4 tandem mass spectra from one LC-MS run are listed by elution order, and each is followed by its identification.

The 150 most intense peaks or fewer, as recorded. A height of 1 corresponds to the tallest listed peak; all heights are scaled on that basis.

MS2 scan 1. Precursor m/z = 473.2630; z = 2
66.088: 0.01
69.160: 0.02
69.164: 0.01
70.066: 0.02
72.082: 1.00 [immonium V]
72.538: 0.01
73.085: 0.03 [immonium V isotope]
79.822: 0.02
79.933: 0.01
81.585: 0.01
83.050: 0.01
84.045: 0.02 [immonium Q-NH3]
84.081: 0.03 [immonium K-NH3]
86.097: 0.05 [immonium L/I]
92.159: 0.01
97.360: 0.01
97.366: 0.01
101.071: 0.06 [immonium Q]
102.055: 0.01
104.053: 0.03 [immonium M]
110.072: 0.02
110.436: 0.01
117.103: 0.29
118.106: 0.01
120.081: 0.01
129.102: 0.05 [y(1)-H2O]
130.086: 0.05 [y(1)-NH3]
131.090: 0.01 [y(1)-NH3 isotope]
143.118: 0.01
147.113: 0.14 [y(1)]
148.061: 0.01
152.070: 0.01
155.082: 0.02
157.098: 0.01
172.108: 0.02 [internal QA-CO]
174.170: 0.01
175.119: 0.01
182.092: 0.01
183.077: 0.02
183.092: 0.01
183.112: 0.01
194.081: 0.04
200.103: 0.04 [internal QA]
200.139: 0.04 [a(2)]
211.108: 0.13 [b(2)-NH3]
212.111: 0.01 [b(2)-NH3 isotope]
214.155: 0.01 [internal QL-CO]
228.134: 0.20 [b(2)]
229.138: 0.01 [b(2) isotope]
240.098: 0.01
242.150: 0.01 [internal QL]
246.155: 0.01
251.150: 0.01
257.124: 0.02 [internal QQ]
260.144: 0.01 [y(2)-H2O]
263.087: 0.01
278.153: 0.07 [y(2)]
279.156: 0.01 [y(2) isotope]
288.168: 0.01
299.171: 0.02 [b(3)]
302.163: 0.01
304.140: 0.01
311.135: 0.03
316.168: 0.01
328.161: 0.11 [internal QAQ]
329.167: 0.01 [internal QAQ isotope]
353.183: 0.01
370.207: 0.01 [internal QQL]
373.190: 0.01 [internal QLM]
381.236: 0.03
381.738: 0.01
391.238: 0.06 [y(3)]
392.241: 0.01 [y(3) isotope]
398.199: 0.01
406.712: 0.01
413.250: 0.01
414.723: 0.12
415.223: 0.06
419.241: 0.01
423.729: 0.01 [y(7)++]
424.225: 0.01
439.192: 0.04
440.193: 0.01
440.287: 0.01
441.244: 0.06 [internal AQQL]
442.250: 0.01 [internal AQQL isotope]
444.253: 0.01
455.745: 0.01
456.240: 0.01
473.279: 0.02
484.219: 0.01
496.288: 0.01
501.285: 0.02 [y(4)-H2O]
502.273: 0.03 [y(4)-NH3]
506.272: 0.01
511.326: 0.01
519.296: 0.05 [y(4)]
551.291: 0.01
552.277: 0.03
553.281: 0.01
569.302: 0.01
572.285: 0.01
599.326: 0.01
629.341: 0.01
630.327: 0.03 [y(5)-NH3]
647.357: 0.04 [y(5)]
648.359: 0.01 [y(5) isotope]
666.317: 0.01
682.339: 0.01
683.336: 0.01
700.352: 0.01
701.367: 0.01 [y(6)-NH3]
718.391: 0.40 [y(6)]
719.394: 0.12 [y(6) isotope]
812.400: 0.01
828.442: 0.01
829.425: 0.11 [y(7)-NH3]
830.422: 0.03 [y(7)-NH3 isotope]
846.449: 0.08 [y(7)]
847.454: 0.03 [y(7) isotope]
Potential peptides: {"VQAQQLMK": "very strong"}
Error: +0.1 ppm
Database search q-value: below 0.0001
Organism: Paracoccus denitrificans
Order not fixed by the main ion series: none

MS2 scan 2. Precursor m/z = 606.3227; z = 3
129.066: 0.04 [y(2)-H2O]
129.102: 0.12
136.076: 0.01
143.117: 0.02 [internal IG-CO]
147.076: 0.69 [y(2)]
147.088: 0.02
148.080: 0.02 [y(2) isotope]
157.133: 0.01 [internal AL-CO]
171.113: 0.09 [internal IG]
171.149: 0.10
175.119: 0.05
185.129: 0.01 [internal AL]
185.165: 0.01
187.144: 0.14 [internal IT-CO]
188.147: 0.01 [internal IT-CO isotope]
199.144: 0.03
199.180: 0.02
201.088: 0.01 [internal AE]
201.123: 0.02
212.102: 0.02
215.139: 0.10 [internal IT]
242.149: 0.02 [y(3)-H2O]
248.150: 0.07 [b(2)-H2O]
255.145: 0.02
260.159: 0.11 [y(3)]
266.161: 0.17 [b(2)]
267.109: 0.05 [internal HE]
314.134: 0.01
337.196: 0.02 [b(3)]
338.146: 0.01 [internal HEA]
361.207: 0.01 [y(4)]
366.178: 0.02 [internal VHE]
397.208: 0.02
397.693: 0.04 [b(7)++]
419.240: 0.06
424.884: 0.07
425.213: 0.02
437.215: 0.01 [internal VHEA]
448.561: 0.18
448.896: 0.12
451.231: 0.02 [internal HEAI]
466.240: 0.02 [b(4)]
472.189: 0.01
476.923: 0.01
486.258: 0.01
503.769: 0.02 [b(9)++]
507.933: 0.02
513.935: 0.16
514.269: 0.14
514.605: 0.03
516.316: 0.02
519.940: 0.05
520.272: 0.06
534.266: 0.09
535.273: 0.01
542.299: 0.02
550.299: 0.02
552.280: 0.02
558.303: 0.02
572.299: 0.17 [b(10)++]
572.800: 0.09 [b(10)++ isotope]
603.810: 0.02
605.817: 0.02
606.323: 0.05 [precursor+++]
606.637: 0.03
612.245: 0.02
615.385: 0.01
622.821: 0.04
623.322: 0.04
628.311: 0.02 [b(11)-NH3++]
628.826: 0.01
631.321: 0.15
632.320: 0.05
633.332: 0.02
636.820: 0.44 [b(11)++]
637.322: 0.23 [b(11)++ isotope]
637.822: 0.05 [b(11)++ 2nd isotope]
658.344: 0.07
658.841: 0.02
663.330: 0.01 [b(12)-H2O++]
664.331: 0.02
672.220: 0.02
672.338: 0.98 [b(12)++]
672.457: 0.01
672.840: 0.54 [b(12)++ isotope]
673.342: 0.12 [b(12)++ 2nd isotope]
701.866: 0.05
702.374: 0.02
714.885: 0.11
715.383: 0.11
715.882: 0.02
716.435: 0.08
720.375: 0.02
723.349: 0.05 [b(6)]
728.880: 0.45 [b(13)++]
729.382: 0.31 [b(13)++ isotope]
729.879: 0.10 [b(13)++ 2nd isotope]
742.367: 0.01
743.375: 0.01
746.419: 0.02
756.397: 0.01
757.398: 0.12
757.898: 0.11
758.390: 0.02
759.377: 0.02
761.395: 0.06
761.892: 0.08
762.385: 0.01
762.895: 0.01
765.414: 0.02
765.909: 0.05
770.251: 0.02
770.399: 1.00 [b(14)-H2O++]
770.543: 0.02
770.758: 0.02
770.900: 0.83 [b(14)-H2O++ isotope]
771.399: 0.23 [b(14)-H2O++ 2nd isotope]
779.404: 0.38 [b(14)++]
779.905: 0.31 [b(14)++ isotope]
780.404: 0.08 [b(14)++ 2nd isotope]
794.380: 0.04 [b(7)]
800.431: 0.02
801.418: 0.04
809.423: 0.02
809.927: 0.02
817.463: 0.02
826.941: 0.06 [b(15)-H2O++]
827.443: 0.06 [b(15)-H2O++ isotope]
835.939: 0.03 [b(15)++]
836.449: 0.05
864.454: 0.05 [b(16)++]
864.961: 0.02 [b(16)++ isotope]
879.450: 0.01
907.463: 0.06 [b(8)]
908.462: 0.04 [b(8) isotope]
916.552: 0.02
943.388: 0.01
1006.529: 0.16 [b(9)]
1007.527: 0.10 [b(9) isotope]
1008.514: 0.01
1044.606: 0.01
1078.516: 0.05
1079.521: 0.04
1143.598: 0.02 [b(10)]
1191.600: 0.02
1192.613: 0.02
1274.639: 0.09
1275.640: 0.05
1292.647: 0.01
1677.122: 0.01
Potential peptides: {"HKAEQEALVHEAITIGA": "very strong"}
Error: -0.9 ppm
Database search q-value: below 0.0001
Organism: Paracoccus denitrificans
Order not fixed by the main ion series: H1-K2, Q5-E6

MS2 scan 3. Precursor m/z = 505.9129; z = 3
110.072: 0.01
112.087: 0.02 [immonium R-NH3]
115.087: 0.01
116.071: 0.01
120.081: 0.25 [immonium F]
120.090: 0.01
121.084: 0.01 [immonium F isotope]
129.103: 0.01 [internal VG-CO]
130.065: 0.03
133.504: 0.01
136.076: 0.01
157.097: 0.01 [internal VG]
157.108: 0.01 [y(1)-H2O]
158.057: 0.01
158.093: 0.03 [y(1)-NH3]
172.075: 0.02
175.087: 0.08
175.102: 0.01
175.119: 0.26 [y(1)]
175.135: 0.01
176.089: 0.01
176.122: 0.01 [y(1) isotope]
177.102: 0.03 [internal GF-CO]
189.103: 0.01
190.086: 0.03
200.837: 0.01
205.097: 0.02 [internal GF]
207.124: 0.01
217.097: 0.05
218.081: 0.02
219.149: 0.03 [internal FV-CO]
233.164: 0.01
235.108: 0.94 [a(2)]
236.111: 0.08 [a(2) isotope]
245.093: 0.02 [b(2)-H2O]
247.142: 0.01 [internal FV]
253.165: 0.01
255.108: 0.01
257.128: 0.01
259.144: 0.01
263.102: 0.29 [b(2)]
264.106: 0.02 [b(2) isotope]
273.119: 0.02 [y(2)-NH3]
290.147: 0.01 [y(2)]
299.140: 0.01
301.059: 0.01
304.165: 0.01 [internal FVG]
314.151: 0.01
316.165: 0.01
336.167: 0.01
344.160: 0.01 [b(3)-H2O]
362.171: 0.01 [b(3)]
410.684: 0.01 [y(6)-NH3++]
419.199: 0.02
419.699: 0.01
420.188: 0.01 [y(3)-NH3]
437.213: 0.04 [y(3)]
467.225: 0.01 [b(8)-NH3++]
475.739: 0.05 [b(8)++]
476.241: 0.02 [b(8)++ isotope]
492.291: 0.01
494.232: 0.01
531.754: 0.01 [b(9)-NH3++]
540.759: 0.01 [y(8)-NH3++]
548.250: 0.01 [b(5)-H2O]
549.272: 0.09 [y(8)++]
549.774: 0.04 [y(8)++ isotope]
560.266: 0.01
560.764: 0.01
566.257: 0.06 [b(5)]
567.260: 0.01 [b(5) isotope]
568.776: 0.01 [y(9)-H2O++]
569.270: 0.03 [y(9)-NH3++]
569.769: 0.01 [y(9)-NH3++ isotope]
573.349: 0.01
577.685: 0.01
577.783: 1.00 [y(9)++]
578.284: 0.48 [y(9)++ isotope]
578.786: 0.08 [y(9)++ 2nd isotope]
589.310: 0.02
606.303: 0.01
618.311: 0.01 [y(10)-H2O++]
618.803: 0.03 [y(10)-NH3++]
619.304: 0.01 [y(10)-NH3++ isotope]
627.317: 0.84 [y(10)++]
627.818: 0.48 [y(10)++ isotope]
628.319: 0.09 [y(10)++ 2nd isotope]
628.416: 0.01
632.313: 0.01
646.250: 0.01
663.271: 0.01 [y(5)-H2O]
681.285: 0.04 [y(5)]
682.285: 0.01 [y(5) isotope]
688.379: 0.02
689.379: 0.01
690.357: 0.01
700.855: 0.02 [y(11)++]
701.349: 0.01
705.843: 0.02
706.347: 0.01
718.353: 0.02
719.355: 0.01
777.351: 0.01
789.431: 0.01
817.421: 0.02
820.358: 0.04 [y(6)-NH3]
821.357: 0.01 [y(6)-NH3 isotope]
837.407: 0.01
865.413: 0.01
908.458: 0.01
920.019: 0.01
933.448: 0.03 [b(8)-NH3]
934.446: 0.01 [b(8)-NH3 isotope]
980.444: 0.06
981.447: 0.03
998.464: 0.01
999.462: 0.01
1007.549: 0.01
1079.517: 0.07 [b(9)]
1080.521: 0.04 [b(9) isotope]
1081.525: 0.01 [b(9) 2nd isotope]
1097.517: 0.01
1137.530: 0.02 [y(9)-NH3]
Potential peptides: {"DFVGFLRDEFDR": "very strong"}
Error: +1.0 ppm
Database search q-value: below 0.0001
Organism: Paracoccus denitrificans
Order not fixed by the main ion series: L6-R7

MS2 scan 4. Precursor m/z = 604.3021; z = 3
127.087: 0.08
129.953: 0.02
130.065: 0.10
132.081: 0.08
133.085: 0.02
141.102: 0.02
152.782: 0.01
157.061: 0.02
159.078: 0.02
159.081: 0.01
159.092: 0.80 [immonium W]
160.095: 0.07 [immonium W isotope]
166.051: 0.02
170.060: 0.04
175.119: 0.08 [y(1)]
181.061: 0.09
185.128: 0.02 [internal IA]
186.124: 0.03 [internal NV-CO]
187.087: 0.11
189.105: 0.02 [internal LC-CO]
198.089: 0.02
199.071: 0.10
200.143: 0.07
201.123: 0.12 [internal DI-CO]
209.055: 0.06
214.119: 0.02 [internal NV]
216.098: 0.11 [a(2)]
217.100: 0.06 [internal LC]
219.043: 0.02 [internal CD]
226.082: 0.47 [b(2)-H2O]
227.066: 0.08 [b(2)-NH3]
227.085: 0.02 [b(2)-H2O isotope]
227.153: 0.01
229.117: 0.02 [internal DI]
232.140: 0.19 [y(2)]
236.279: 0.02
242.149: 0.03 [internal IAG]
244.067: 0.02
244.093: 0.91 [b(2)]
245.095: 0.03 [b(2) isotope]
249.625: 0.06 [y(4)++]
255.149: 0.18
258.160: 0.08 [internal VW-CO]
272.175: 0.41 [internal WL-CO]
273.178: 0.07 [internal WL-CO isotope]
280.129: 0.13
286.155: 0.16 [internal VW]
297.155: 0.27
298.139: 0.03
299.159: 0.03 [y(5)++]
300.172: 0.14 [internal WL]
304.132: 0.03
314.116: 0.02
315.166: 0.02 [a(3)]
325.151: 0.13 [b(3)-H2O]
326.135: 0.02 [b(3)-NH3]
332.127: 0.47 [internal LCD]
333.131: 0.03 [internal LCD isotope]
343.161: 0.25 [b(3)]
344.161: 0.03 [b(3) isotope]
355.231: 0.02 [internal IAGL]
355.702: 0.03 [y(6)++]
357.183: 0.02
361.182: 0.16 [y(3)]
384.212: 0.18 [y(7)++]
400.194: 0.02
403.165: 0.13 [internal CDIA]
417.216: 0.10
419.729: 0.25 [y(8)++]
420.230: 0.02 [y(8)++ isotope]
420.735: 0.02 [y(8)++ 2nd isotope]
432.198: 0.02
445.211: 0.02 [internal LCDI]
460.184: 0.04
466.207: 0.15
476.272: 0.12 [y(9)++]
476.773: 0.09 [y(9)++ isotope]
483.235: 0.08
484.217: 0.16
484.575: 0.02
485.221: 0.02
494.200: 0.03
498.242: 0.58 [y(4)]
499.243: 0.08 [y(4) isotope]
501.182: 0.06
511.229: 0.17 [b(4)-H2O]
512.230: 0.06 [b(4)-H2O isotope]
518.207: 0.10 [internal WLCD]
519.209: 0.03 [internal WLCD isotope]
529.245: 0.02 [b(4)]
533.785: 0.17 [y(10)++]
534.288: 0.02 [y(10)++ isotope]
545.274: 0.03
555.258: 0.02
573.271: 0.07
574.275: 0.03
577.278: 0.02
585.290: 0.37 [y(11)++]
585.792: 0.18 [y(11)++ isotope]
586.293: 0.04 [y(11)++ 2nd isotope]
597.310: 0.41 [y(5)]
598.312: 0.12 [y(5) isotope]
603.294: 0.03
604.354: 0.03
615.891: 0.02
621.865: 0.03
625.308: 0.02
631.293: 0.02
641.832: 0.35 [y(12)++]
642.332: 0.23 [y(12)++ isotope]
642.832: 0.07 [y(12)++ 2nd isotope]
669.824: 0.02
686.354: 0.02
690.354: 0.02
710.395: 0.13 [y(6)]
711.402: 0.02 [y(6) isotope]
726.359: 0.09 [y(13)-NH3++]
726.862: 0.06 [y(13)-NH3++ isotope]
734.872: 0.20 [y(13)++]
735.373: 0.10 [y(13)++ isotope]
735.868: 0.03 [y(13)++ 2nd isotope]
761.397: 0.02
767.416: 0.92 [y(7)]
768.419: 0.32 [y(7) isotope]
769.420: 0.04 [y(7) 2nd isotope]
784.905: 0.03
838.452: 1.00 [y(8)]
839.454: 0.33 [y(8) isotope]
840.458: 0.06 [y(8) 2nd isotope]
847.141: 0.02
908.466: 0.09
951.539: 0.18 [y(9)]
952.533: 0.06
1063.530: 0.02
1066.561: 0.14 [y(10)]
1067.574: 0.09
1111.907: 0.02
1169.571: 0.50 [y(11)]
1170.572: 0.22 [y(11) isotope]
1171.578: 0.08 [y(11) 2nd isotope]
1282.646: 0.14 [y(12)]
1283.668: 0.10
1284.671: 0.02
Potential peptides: {"ENVWLCDIAGLVHEGR": "strong"}
Organism: Paracoccus denitrificans

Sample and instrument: In terms of species, the sample is from Paracoccus denitrificans SD1. Protein digestion was performed with trypsin. The instrument in this experiment was Orbitrap Exploris 480; ions were fragmented by HCD.